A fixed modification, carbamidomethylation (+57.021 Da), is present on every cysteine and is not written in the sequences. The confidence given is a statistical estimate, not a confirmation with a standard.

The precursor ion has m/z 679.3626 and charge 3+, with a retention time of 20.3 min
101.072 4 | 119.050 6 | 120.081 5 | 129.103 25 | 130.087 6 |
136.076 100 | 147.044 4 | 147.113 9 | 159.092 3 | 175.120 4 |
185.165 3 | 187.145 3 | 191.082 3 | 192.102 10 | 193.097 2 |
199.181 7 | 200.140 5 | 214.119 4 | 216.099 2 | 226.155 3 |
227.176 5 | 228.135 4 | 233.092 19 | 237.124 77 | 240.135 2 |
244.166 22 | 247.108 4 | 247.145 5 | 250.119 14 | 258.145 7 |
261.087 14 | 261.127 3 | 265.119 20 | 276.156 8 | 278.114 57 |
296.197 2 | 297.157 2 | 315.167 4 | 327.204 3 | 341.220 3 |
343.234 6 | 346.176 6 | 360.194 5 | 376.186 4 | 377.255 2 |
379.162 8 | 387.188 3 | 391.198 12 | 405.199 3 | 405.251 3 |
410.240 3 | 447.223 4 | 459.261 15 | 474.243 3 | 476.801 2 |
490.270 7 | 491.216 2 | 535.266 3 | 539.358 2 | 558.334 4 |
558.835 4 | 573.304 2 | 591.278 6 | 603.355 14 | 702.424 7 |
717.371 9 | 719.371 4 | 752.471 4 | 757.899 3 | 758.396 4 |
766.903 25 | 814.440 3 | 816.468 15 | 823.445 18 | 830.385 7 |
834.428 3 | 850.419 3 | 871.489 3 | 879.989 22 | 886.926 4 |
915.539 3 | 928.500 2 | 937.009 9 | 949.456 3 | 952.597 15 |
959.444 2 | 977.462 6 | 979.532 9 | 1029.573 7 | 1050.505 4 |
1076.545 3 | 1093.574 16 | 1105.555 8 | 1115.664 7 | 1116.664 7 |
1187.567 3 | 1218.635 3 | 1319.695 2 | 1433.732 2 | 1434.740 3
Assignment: YNLIVNTLKEEKWEEK
P(correct): 99%
Alternatives: none in contention
Elemental formula: C93H146N22O29; Monoisotopic mass: 2035.0626 Da; Mass error: +1.7 ppm; Cleavages seen: 14 of 15; Organism: Plasmodium falciparum; Observed mass: 2035.066 Da; Order taken from the database: none
Labelled peaks:
- 147.113: y1
- 276.156: y2
- 405.199: y3
- 591.278: y4
- 719.371: y5
- 360.194: y5++
- 977.462: y7
- 1105.555: y8
- 1218.635: y9
- 1319.695: y10
- 1433.732: y11
- 717.371: y11++
- 766.903: y12++
- 823.445: y13++
- 879.989: y14++
- 937.009: y15++
- 278.114: b2
- 391.198: b3
- 603.355: b5
- 129.103: y1-H2O
- 130.087: y1-NH3
- 258.145: y2-H2O
- 387.188: y3-H2O
- 959.444: y7-H2O
- 757.899: y12-H2O++
- 758.396: y12-NH3++
- 814.440: y13-H2O++
- 928.500: y15-NH3++
- 261.087: b2-NH3
- 250.119: a2
- 199.181: int(LI-CO)
- 200.140: int(NL-CO)
- 214.119: int(VN)
- 216.099: int(NT)
- 227.176: int(LI)
- 228.135: int(NL)
- 297.157: int(VNT-H2O)
- 315.167: int(VNT)
- 327.204: int(IVN)
- 341.220: int(NLI)
- 343.234: int(TLK)
- 136.076: immonium Y
- 159.092: immonium W
- 1434.740: y11 isotope

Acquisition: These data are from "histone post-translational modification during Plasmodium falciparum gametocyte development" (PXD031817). Sampled organism(s): Plasmodium falciparum 3D7. The proteins underwent trypsin digestion. Measured on Q Exactive Plus.